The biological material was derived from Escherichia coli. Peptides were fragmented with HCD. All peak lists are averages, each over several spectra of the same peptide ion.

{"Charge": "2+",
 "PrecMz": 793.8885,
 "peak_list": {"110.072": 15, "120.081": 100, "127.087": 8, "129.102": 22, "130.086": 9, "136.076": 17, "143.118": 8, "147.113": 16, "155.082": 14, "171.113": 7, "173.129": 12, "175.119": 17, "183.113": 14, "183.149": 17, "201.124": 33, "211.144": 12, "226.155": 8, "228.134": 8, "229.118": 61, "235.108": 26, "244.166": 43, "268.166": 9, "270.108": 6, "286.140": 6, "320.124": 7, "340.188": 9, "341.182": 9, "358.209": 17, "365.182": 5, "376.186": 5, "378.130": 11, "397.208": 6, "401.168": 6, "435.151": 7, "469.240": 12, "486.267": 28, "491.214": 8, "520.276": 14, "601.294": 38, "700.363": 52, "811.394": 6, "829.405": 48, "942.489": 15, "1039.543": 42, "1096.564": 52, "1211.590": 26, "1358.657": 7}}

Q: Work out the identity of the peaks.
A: y1 at 147.113, y2 at 244.166, y3 at 358.209, y4 at 486.267, y5 at 601.294, y6 at 700.363, y7 at 829.405, y8 at 942.489, y9 at 1039.543, y9 2+ at 520.276, y10 at 1096.564, y11 at 1211.590, y12 at 1358.657, b2 at 229.118, b3 at 376.186, b4 at 491.214, y1-H2O at 129.102, y1-NH3 at 130.086, y2-H2O at 226.155, y3-NH3 at 341.182, y4-NH3 at 469.240, y7-H2O at 811.394, a2 at 201.124, internal GP-CO at 127.087, internal GP at 155.082, internal PL-CO at 183.149, internal PL at 211.144, internal GPL at 268.166, internal DGP at 270.108, internal FDG at 320.124, internal PLE at 340.188, internal DFD at 378.130, internal GPLE at 397.208, internal DFDG at 435.151, immonium F at 120.081

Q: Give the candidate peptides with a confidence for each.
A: IDFDGPLEVDQNPK (0.99)

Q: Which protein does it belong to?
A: UPF0283 membrane protein YcjF (ycjF, P0A8R7), residues 9 to 22.